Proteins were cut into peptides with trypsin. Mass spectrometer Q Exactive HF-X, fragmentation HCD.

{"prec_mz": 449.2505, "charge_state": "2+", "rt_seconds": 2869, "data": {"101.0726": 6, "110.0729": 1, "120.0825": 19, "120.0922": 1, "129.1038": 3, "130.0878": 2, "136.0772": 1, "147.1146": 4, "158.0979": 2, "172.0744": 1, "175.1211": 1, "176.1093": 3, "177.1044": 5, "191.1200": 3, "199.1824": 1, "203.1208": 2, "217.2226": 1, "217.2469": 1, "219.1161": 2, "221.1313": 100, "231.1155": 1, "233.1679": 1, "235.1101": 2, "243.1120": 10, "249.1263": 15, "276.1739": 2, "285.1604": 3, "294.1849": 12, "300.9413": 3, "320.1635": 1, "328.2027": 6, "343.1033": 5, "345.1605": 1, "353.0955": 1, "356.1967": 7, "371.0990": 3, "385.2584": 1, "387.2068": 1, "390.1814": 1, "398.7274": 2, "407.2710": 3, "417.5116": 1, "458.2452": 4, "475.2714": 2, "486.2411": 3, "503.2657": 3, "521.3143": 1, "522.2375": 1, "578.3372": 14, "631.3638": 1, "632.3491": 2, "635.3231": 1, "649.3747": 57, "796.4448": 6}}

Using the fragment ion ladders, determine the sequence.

Since the precursor at m/z 449.2505 has charge 2+, its neutral mass is 896.486 Da.

y ions in order from the C-terminus, measured from water plus a proton (19.018):
y1 147.1146: +128.0968 = K
y2 294.1849: +147.0703 = F
y3 407.2710: +113.0861 = L/I
y4 521.3143: +114.0433 = N
y5 578.3372: +57.0229 = G
y6 649.3747: +71.0375 = A
y7 796.4448: +147.0701 = F
Delta (MH+ - last y): 101.05 = T

From the N-terminus, the b series, with one proton (1.007) as its origin:
b2 249.1263: +248.1190 = a gap, perhaps F + T
b3 320.1635: +71.0372 = A

matched_peptide = TFAGNLFK; calculated_mass = 896.476 Da. Caveat: nothing in these steps tells L from I.

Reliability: 0.99
Fragment assignments:
mz,ion
147.1146,y1+ +K
294.1849,y2+ +F
407.2710,y3+ +L
521.3143,y4+ +N
578.3372,y5+ +G
649.3747,y6+ +A
796.4448,y7+ +F
398.7274,y7++
249.1263,b2+ +TF
320.1635,b3+ +A
129.1038,y1-H2O+
130.0878,y1-NH3+
276.1739,y2-H2O+
632.3491,y6-NH3+
231.1155,b2-H2O+
221.1313,a2+
172.0744,GN internal
191.1200,FA-CO internal
219.1161,FA internal
243.1120,AGN internal
285.1604,GNL internal
356.1967,AGNL internal
390.1814,FAGN internal
120.0825,immonium F